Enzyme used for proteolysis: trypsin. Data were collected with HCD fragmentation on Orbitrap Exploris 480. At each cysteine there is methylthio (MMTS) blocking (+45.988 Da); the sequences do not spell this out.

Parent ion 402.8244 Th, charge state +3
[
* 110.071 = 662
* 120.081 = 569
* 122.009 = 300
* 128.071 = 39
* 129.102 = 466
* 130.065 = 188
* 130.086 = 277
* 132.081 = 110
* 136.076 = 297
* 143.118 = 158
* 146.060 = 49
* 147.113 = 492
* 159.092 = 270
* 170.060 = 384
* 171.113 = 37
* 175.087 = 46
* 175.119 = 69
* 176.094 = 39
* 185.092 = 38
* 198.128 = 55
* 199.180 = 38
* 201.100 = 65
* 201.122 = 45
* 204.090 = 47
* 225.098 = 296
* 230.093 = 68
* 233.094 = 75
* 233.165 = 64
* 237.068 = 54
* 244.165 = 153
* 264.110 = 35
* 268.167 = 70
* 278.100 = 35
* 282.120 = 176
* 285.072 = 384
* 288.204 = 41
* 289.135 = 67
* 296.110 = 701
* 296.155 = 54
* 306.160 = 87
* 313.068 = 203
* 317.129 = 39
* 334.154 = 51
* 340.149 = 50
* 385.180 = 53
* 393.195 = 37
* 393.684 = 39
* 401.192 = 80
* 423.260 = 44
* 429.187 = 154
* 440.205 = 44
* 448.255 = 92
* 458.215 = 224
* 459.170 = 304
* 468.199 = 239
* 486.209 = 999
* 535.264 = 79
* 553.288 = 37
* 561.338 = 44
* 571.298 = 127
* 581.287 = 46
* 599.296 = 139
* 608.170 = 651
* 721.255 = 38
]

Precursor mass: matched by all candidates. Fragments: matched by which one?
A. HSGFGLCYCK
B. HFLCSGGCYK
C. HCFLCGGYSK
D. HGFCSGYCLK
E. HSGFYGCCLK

HSGFGLCYCK, labeled A. Count the b and y ions that match: 11 for A, 3 for B, 1 for C, 1 for D and 4 for E.

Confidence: 0.99
Fragment assignments:
immonium H: 110.07
immonium F: 120.08
y1-H2O: 129.10
y1-NH3: 130.09
immonium Y: 136.08
int GL-CO: 143.12
y1: 147.11
int GL: 171.11
b2: 225.10
y3++: 230.09
b3-H2O: 264.11
y2-H2O: 278.10
b3: 282.12
int CY-CO: 285.07
y2: 296.11
int CY: 313.07
a4: 401.19
b4: 429.19
a5: 458.22
y3: 459.17
b5-H2O: 468.20
b5: 486.21
a6: 571.30
b6-H2O: 581.29
b6: 599.30
y4: 608.17
y5: 721.26